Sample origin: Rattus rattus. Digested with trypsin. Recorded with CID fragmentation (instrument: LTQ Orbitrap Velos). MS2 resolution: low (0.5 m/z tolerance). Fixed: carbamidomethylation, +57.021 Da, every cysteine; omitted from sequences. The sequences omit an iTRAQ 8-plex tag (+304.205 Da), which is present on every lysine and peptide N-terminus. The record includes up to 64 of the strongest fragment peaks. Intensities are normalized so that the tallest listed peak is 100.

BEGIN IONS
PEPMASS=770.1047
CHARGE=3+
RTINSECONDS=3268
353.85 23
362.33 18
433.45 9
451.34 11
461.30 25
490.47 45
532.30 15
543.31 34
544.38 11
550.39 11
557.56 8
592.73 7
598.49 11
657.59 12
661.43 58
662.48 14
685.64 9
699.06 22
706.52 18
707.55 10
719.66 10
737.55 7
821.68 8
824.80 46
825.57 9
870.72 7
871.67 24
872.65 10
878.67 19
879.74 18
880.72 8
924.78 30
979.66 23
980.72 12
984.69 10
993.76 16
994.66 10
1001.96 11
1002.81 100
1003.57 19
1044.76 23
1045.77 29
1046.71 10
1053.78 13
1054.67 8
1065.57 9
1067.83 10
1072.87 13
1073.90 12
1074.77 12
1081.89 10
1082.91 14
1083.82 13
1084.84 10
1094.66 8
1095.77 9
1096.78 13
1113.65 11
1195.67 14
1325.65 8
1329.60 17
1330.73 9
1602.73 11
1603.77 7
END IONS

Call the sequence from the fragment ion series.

A precursor at m/z 770.1047 with charge 3+ means a neutral mass of 2307.292 Da.

y series, C-terminal residue first, counted from water plus a proton (19.018):
y(n) 706.52: +687.50 = residues not identified by this step
y(n) 821.68: +115.16 = D
y(n) 878.67: +56.99 = G
y(n) 979.66: +100.99 = T
y(n) 1094.66: +115.00 = D
y(n) 1195.67: +101.01 = T
The last y ion falls 1112.63 short of MH+, which corresponds to residues not identified by this step

b fragments, read from the N-terminus, starting with one proton (1.007):
b1 362.33: +361.32 = G with the terminal +304.21
b2 461.30: +98.97 = V
b3 532.30: +71.00 = A
b4 661.43: +129.13 = E
b6 871.67: +210.24 = possibly L/I + P
b7 984.69: +113.02 = L/I
b8 1113.65: +128.96 = E
b(n) 1602.73: +489.08 = possibly G + K(+304.21)
From the final b ion to the full peptide (MH+, water subtracted): 687.56 = residues not identified by this step

The steps fix GVAE(210.24 Da)LETDTGD(687.50 Da), where a mass stands for residues that they leave open. I and L are not distinguished.

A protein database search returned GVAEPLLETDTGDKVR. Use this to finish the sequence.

210.24: PL, 210.137 by calculation
687.50: K[iTRAQ8plex]VR, 687.470 by calculation
Whole peptide: calculated 2307.290 Da, measured 2307.292.

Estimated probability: 0.99
Assignments: 353.85 [y3 2+] | 362.33 [b1] | 461.30 [b2] | 490.47 [y6 2+] | 532.30 [b3] | 557.56 [b8 2+] | 598.49 [y8 2+] | 661.43 [b4] | 662.48 [b4 iso1] | 706.52 [y3] | 707.55 [y3 iso1] | 719.66 [y10 2+] | 821.68 [y4] | 824.80 [y12 2+] | 871.67 [b6] | 872.65 [b6 iso1] | 878.67 [y5] | 924.78 [y14 2+] | 979.66 [y6] | 980.72 [y6 iso1] | 984.69 [b7] | 1067.83 [b15 2+] | 1094.66 [y7] | 1113.65 [b8] | 1195.67 [y8] | 1602.73 [b13] | 1603.77 [b13 iso1]